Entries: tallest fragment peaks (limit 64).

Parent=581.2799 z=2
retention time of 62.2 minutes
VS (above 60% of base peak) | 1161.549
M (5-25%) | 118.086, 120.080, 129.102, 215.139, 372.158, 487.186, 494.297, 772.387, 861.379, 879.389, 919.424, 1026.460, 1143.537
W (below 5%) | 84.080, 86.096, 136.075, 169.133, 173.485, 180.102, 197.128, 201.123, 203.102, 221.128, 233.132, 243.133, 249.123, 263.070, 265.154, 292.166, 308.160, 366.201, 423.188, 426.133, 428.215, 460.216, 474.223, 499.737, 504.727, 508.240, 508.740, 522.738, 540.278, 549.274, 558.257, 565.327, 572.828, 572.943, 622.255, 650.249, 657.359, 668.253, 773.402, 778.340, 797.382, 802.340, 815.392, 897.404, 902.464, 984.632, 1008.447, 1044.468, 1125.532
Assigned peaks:
118.086,y1
265.154,y2
366.201,y3
494.297,y4
657.359,y5
772.387,y6
919.424,y7
460.216,y7 2+
243.133,b2
668.253,b5
897.404,b7
1044.468,b8
522.738,b8 2+
428.215,y7-CH4SO 2+
508.240,y8-NH3 2+
372.158,b3-H2O
487.186,b4-H2O
650.249,b5-H2O
778.340,b6-H2O
879.389,b7-H2O
1026.460,b8-H2O
215.139,a2
549.274,p-CH4SO 2+
1161.549,p
426.133,internal M(ox)DY
540.278,internal YKTF
84.080,K-NH3 immonium
86.096,L/I immonium
120.080,F immonium
136.075,Y immonium
Top candidate: ELM(ox)DYKTFV
Conf.: very strong, 99%
Could also be: none in contention
Precursor error: +2.5 ppm
From protein: 26S proteasome non-ATPase regulatory subunit 6 (PSMD6, Q15008)
Protein's organism: Homo sapiens
Observed mass: 1160.545 Da
Residues whose order the peaks leave open: E1-L2

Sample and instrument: Species: Homo sapiens. Sample conditions: run type: fraction series; strain: SK-N-MC expressing HLA-A*02:01; material: cells; health: Ewing sarcoma; treatment: untreated; extract: HLA class I peptides (bb7.2 immunoprecipitation); fraction: 4. No protease was used to prepare these peptides. Measured on Orbitrap Fusion.